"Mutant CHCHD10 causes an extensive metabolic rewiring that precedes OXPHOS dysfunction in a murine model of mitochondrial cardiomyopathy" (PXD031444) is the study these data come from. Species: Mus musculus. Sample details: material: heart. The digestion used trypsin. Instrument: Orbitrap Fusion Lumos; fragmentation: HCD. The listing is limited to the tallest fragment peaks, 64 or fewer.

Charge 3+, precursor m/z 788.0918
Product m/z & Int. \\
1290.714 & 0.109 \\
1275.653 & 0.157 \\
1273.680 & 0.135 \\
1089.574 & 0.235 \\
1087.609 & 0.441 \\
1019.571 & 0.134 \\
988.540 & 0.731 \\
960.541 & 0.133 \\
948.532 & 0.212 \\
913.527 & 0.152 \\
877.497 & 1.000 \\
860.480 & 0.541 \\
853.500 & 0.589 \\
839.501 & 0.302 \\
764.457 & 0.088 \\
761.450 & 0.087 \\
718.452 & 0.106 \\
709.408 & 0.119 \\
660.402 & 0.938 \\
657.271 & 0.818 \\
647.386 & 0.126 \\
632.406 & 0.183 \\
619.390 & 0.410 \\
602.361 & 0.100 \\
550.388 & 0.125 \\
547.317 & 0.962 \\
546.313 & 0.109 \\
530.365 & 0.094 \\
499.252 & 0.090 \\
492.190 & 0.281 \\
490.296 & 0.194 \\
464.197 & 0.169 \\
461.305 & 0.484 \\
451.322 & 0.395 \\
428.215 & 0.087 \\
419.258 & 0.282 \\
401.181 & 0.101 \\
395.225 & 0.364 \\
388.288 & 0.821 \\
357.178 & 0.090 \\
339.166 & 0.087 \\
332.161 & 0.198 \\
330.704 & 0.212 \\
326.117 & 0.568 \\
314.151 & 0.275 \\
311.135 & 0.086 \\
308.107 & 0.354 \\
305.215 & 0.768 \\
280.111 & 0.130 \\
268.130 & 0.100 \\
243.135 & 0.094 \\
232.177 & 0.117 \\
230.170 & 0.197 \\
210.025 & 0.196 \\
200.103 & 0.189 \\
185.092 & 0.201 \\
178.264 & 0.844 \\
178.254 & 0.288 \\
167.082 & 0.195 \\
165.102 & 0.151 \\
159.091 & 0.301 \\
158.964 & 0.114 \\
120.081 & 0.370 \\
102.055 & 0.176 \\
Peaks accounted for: 326.117: y2+, 657.271: y5+, 1089.574: y6+, 1275.653: y7+, 419.258: b1+, 490.296: b2+, 547.317: b3+, 660.402: b4+, 860.480: b6+, 988.540: b7+, 1087.609: b8+, 1273.680: b9+, 853.500: b10++, 308.107: y2-H2O+, 632.406: a4+, 960.541: a7+, 314.151: internal-PSF-H2O, 332.161: internal-PSF, 428.215: internal-EAQV, 492.190: internal-PSFC(cam), 102.055: imm(E), 120.081: imm(F), 159.091: imm(W), 305.215: cleaved tag
Peptide matches: {"(tmtpro)-NAGIEAQVWK(tmtpro)PSFC(cam)F": "99%"}
Modifications: a TMTpro tag on the N-terminus, a TMTpro tag on K10 and carbamidomethylation on C14; Molecular formula: C97[13C]14H166N22[15N]4O28S; Error: +4.2 ppm; Bonds covered: 10 of 14; Taxon: Mus musculus; Measured neutral mass: 2361.254 Da; Termini: one end was not made by the enzyme